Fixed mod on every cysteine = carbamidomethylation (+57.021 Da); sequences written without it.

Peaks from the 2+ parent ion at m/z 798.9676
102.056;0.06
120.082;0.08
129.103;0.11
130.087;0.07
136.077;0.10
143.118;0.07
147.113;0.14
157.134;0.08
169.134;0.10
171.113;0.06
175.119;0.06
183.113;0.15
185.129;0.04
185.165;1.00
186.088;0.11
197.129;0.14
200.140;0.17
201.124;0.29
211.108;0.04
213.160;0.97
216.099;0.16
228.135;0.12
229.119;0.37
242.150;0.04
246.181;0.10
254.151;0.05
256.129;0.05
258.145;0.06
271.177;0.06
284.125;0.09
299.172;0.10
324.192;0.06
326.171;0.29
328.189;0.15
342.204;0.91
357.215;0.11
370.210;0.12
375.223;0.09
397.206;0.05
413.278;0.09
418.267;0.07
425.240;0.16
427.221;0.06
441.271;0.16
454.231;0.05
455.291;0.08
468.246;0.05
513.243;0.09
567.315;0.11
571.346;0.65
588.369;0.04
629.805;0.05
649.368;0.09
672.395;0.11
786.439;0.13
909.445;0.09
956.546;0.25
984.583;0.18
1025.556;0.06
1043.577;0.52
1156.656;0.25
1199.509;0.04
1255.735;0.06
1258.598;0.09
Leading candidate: LVEVISGINTPVEVK [99%]
PTMs: none
Calculated monoisotopic mass: 1595.9134 Da
Precursor mass error: +4.5 ppm
Intensity explained: 80%
Cleavages seen: 11 of 14
From protein: 3-hydroxybutyryl-CoA dehydrogenase (HMPREF9195_00258, A0AA87TFI9)
Precursor neutral mass: 1595.921 Da
Residues the ladder does not order: L1-V2, G7-I8, P11-V12
Ions assigned: 102.06 -> immonium E, 129.10 -> y1-18, 130.09 -> y1-17, 143.12 -> int(GI-28), 147.11 -> y1, 169.13 -> int(PV-28), 171.11 -> int(GI), 183.11 -> int(IS-18), 185.17 -> a2, 197.13 -> int(PV), 200.14 -> int(IN-28), 201.12 -> int(IS), 211.11 -> int(VE-18), 213.16 -> b2, 216.10 -> int(NT), 228.14 -> int(IN), 229.12 -> int(VE), 246.18 -> y2, 258.15 -> int(ISG), 324.19 -> b3-18, 326.17 -> int(PVE), 328.19 -> int(VEV), 342.20 -> b3, 357.22 -> y3-18, 375.22 -> y3, 413.28 -> a4, 425.24 -> int(PVEV), 427.22 -> int(TPVE), 441.27 -> b4, 571.35 -> y5, 672.40 -> y6, 786.44 -> y7, 956.55 -> y9, 1025.56 -> y10-18, 1043.58 -> y10, 1156.66 -> y11, 1255.74 -> y12

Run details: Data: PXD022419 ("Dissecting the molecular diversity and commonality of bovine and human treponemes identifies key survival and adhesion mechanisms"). Digestion enzyme: trypsin. Spectra were acquired on Q Exactive.